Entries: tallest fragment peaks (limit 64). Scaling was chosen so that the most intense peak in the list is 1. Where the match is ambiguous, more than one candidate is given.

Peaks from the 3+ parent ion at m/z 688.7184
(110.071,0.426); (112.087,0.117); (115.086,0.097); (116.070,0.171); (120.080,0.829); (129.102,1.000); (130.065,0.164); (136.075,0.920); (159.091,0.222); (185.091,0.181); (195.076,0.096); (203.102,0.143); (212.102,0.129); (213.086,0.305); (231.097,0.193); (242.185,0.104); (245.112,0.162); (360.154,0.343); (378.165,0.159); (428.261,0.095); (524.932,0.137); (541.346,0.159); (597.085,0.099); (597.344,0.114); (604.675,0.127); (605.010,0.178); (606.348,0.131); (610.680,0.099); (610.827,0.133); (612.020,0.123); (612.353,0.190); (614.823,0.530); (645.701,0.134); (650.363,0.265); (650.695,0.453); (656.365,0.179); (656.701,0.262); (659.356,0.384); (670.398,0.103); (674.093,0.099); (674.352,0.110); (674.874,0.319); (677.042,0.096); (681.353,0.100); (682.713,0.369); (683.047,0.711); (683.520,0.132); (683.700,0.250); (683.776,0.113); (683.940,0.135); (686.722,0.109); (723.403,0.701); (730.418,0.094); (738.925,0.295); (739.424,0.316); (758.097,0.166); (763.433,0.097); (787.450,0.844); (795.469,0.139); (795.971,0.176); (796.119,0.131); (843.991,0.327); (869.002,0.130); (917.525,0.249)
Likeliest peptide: ETFLKKYLYEIARRHP
Chance of being right: 90%
Lower-ranked matches: none in contention
Modified residues: none
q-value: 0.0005
From protein: Albumin (ALB, P02768)
Protein positions: 156-171
Species: Homo sapiens
Precursor neutral mass: 2063.133 Da
Order taken from the database: Y7-H15
Interpreted peaks: {"116.070": "y1", "659.356": "y10 2+", "723.403": "y11 2+", "787.450": "y12 2+", "843.991": "y13 2+", "917.525": "y14 2+", "612.020": "y14 3+", "645.701": "y15 3+", "231.097": "b2", "378.165": "b3", "213.086": "b2-H2O", "360.154": "b3-H2O", "730.418": "b6-NH3", "203.102": "a2", "682.713": "p-H2O 3+", "683.047": "p-NH3 3+", "242.185": "int. LK", "110.071": "imm H", "112.087": "imm R-NH3", "120.080": "imm F", "136.075": "imm Y", "612.353": "y14 3+ isotope"}

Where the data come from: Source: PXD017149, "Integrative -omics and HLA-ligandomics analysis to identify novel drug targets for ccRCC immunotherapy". The biological material was derived from Homo sapiens. The sample: material: tumor tissue; clinical group: clear cell renal cell carcinoma; extract: HLA class II peptides (Tü39 and L243 immunoprecipitation). Take into account that no protease digestion was applied to these peptides. Instrument: LTQ Orbitrap (fragmentation by HCD).